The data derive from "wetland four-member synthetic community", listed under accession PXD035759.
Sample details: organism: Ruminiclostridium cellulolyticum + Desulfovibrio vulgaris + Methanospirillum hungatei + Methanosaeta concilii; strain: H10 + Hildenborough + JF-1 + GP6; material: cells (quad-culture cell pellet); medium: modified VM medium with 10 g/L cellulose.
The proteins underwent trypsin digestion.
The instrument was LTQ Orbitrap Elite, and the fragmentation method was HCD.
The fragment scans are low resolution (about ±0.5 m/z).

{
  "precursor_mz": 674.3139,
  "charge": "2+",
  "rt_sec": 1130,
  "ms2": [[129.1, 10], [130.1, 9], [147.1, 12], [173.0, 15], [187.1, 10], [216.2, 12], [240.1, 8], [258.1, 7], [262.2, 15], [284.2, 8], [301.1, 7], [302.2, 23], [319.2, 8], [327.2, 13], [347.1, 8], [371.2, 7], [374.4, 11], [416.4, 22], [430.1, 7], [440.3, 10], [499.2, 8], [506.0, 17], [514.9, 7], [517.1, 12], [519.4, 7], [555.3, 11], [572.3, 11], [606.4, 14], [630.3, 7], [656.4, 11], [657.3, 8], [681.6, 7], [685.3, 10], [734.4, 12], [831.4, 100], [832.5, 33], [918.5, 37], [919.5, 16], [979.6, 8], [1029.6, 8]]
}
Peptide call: DGEQSPGATMNIK
Assignment confidence: near certain
Modifications: none; Molecular formula: C54H90N16O22S; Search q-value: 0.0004; From protein: 2-isopropylmalate synthase (leuA, Q726X5); Location: 14-26; Taxon: Nitratidesulfovibrio vulgaris; Neutral mass: 1346.613 Da
Annotation: 147.1 y1; 374.4 y3; 606.4 y5; 734.4 y7; 831.4 y8; 416.4 y8 2+; 918.5 y9; 173.0 b2; 302.2 b3; 430.1 b4; 517.1 b5; 129.1 y1-H2O; 1029.6 y10-NH3; 514.9 y10-H2O 2+; 284.2 b3-H2O; 499.2 b5-H2O; 832.5 y8 isotope; 919.5 y9 isotope